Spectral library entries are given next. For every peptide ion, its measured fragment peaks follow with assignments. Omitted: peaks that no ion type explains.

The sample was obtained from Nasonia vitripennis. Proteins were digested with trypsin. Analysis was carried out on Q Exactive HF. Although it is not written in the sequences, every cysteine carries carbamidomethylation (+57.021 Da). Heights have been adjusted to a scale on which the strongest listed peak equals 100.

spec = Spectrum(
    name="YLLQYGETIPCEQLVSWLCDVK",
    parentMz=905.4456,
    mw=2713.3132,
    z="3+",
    peaks=[(213.158,4,"internal-LV"),(230.095,9,"internal-PC-CO"),(242.150,11,"internal-LQ"),(246.180,16,"y2"),(249.159,15,"a2"),(258.089,26,"internal-PC"),(274.118,8,"internal-SW"),(277.154,20,"b2"),(355.232,5,"internal-LLQ"),(361.205,11,"y3"),(387.132,30,"internal-PCE"),(387.198,4,"internal-SWL"),(389.148,7,"internal-LCD"),(390.238,9,"b3"),(405.214,5,"internal-LQY"),(418.136,7,"internal-CEQ"),(478.192,4,"internal-QYGE"),(515.190,67,"internal-PCEQ"),(518.297,14,"b4"),(521.237,34,"y4"),(628.274,30,"internal-PCEQL"),(634.321,30,"y5"),(681.362,10,"b5"),(727.339,17,"internal-PCEQLV"),(808.875,4,"y13-NH3++"),(809.378,5,"y13-NH3++ iso1"),(817.387,30,"y13++"),(820.398,31,"y6"),(867.423,9,"b7"),(907.431,100,"y7"),(950.457,22,"b8-H2O"),(968.469,15,"b8"),(1006.500,75,"y8"),(1063.543,27,"b9-H2O"),(1081.552,26,"b9"),(1119.582,32,"y9"),(1230.618,6,"y10-NH3"),(1247.639,14,"y10"),(1376.689,15,"y11"),(1633.770,19,"y13")]
)
ID confidence: secure